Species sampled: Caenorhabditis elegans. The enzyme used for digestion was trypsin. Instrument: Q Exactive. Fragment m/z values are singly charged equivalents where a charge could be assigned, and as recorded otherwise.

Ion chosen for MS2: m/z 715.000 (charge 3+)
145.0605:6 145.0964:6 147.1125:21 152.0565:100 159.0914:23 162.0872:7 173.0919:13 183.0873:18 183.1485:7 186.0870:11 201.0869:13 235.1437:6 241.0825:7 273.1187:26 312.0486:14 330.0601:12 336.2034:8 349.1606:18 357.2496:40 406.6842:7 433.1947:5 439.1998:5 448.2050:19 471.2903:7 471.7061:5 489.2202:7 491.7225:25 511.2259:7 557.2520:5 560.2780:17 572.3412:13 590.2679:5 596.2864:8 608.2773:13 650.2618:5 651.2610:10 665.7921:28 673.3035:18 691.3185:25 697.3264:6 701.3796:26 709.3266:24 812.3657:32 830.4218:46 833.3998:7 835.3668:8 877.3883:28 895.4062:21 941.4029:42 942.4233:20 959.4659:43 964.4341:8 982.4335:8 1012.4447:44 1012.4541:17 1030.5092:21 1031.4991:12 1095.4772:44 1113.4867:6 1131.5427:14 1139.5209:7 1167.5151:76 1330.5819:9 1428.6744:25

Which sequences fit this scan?
1. VVHMETDEATAEEETNPIK: 99%

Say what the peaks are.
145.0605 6 unassigned
145.0964 6 AT-CO internal
147.1125 21 y1
152.0565 100 unassigned
159.0914 23 unassigned
162.0872 7 unassigned
173.0919 13 AT internal
183.0873 18 unassigned
183.1485 7 unassigned
186.0870 11 unassigned
201.0869 13 EA internal
235.1437 6 unassigned
241.0825 7 unassigned
273.1187 26 unassigned
312.0486 14 unassigned
330.0601 12 unassigned
336.2034 8 b3
349.1606 18 unassigned
357.2496 40 y3
406.6842 7 b7 2+
433.1947 5 unassigned
439.1998 5 unassigned
448.2050 19 unassigned
471.2903 7 y4
471.7061 5 unassigned
489.2202 7 unassigned
491.7225 25 unassigned
511.2259 7 unassigned
557.2520 5 b10 2+
560.2780 17 unassigned
572.3412 13 y5
590.2679 5 unassigned
596.2864 8 b5
608.2773 13 unassigned
650.2618 5 unassigned
651.2610 10 unassigned
665.7921 28 unassigned
673.3035 18 unassigned
691.3185 25 unassigned
697.3264 6 b6
701.3796 26 y6
709.3266 24 p-NH3 3+
812.3657 32 b7
830.4218 46 y7
833.3998 7 unassigned
835.3668 8 unassigned
877.3883 28 unassigned
895.4062 21 y16-H2O 2+
941.4029 42 b8
942.4233 20 y8-NH3
959.4659 43 y8
964.4341 8 unassigned
982.4335 8 unassigned
1012.4447 44 b9
1012.4541 17 unassigned
1030.5092 21 y9
1031.4991 12 unassigned
1095.4772 44 b10-H2O
1113.4867 6 b10
1131.5427 14 y10
1139.5209 7 unassigned
1167.5151 76 unassigned
1330.5819 9 unassigned
1428.6744 25 y13-H2O

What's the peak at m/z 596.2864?
The ion at m/z 596.2864 is b5, corresponding to the first 5 residues (VVHME), charge 1+.